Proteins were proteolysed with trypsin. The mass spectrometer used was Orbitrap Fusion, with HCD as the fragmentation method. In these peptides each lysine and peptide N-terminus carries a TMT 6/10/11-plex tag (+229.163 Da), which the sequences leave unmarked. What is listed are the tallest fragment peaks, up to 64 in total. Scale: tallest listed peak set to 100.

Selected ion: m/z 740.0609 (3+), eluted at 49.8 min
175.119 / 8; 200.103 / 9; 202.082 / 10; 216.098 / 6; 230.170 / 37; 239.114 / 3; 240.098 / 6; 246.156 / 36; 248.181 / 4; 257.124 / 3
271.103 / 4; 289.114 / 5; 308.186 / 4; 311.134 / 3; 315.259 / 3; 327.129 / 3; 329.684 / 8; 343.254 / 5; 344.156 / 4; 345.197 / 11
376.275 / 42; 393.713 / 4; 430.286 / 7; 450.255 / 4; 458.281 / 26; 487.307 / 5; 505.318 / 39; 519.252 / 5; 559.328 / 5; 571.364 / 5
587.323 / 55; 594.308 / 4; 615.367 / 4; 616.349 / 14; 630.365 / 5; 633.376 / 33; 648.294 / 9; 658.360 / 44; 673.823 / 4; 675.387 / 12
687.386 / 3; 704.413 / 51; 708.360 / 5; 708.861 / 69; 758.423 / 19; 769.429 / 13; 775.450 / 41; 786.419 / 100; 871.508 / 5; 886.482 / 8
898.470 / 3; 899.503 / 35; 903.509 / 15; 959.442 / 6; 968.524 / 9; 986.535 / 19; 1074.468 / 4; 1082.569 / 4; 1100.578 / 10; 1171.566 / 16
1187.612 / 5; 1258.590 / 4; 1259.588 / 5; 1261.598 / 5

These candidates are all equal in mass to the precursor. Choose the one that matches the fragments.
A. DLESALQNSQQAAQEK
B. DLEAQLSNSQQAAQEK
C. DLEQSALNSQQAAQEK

B = DLEAQLSNSQQAAQEK. Matched fragment ions of the b and y series: 12 for A, 15 for B and 12 for C.

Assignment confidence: almost certain
Fragment ions: int(AQ) (200.103) | int(SN) (202.082) | int(SQ) (216.098) | tag ion (230.170) | int(QQ) (257.124) | int(SNS-H2O) (271.103) | int(SNS) (289.114) | y3-H2O²⁺ (308.186) | int(SQQ) (344.156) | b1 (345.197) | y1 (376.275) | a2 (430.286) | b2 (458.281) | y2-H2O (487.307) | y2 (505.318) | a3 (559.328) | b3 (587.323) | y3-H2O (615.367) | y3-NH3 (616.349) | a4 (630.365) | y3 (633.376) | b4 (658.360) | y4-NH3 (687.386) | y4 (704.413) | y5-NH3 (758.423) | y5 (775.450) | b5 (786.419) | a6 (871.508) | y6-NH3 (886.482) | b6 (899.503) | y6 (903.509) | b7-H2O (968.524) | b7 (986.535) | b8-H2O (1082.569) | b8 (1100.578) | b9 (1187.612)